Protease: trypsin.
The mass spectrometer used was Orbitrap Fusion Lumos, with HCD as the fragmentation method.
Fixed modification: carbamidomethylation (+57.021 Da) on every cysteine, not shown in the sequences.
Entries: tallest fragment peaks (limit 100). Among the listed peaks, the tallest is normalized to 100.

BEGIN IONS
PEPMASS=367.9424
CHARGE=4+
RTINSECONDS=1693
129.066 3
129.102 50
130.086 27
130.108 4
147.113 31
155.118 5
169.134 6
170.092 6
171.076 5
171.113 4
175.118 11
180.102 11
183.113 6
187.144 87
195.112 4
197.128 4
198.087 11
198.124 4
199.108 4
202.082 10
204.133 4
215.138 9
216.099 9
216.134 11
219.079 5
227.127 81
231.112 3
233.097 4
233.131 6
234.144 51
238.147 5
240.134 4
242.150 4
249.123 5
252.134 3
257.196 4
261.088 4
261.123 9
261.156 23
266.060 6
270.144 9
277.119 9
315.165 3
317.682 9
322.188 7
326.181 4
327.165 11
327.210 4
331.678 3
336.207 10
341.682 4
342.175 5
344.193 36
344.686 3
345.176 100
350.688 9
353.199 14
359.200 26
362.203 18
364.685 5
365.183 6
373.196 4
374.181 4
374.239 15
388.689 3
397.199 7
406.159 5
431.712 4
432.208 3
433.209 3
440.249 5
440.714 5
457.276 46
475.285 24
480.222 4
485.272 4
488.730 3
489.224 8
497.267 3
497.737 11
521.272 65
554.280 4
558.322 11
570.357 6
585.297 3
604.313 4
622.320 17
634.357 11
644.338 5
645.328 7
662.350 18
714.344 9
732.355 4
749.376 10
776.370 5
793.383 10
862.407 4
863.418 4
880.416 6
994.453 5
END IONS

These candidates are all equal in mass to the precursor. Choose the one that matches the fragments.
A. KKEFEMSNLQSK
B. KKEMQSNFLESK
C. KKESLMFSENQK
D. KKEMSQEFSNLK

KKEFEMSNLQSK (A). b and y ion matches: 16 for A, 5 for B, 5 for C and 5 for D.

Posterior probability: 0.99
Interpreted peaks:
345.176 y3-NH3
234.144 y2
129.102 b2 2+
457.276 y4-H2O
344.193 y3-H2O
147.113 y1
130.086 y1-NH3
475.285 y4
362.203 y3
662.350 b5
216.134 y2-H2O
497.737 b8 2+
198.087 internal QS-H2O
202.082 internal SN
793.383 b6
277.119 internal EF
216.099 internal QS
489.224 b8-NH3 2+
397.199 b6 2+
645.328 b5-NH3
880.416 b7
249.123 internal EF-CO
406.159 internal EFE
644.338 b5-H2O
776.370 b6-NH3
238.147 y4 2+
440.714 b7 2+
219.079 internal MS
994.453 b8
863.418 b7-H2O M+1
554.280 b9 2+
862.407 b7-H2O
261.088 internal EM
233.097 internal EM-CO
257.196 b2
242.150 internal LQ
431.712 b7-H2O 2+
315.165 internal SNL
388.689 b6-NH3 2+
331.678 b5 2+
488.730 b8-H2O 2+
Probable second peptide in the scan: TIM(+15.99)IGGK (2+), giving y2 204.133, b2 215.138, y3 261.156, y4 374.239, y5 521.272, y6 634.357